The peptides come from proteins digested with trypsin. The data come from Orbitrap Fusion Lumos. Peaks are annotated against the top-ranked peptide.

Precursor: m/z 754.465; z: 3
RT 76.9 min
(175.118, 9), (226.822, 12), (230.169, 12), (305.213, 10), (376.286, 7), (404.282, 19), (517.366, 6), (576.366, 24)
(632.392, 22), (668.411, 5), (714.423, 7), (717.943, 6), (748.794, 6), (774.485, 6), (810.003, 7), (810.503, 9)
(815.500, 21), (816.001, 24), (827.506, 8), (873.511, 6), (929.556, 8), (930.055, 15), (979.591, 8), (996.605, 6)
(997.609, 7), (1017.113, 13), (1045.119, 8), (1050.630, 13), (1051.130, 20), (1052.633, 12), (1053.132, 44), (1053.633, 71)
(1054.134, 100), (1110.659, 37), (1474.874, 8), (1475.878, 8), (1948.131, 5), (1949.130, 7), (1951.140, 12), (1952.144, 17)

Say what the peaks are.
y10 1110.659
b5++ 576.366
y12++ iso1 816.001
b3 632.392
y12++ 815.500
b1 404.282
y14++ iso1 930.055
tag ion 305.213
b10++ iso1 810.503
y1 175.118
y7 827.506
y14++ 929.556
b10++ 810.003
a1 376.286
y6 714.423
b8++ 717.943
b9++ 774.485
b2 517.366
prec-NH3+++ 748.794
b7++ 668.411

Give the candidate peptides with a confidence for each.
[+304.2071]-VLDSK[+304.2071]PSVLALNIQR
Confidence: near certain

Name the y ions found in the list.
y1, y6, y7, y10, y12 and y14.

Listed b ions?
b1, b2, b3, b5, b7, b8, b9 and b10.